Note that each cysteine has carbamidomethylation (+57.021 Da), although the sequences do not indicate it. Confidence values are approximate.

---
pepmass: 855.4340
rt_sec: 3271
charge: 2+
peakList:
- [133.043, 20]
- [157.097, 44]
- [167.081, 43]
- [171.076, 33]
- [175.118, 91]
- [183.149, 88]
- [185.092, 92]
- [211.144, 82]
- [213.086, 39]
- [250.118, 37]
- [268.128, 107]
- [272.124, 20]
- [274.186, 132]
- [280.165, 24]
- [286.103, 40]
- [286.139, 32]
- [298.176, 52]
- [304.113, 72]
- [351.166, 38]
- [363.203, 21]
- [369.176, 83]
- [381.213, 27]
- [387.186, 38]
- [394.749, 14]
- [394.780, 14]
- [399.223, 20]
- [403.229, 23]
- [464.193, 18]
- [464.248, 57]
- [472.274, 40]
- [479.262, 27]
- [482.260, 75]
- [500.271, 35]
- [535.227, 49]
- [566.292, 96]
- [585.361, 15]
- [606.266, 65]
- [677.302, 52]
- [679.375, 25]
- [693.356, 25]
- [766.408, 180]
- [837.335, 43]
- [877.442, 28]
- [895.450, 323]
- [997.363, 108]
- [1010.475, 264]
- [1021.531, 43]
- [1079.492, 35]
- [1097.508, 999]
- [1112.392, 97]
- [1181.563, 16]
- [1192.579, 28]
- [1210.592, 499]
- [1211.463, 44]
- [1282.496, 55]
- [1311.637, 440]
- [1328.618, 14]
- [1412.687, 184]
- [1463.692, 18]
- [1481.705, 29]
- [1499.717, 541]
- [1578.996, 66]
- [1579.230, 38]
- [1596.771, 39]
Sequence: LPSTTLSDESIYEVR, very strong, 99%
Theoretical neutral mass: 1708.8519 Da | Mass error: +0.9 ppm | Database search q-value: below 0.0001
Fragment assignments: int PS-CO = 157.097, int PS-H2O = 167.081, y1 = 175.118, a2 = 183.149, int PS = 185.092, b2 = 211.144, int PST-H2O = 268.128, y2 = 274.186, b3-H2O = 280.165, int PST = 286.139, b3 = 298.176, b4-H2O = 381.213, int PSTT = 387.186, b4 = 399.223, y3 = 403.229, a5 = 472.274, b5-H2O = 482.260, b5 = 500.271, y4 = 566.292, y5 = 679.375, y6 = 766.408, y7-H2O = 877.442, y7 = 895.450, y8 = 1010.475, y9-H2O = 1079.492, y9 = 1097.508, y10-H2O = 1192.579, y10 = 1210.592, y11 = 1311.637, y12 = 1412.687, y13-H2O = 1481.705, y13 = 1499.717, y14 = 1596.771
Further peaks fit a co-eluting peptide: STDMPESMQCIAVDCCAAACER (3+, m/z 854.67): b3 = 304.113, y3 = 464.193, y4 = 535.227, y5 = 606.266, y6 = 677.302, y7 = 837.335, y8 = 997.363, y9 = 1112.392, y10 = 1211.463, y11 = 1282.496

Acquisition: The analysed material came from Schistosoma mansoni. Conditions of this sample: material: esophageal fragment of adult worm; time: adult, 45 days after mouse infection. The sample was digested using trypsin. Spectra from Q Exactive HF.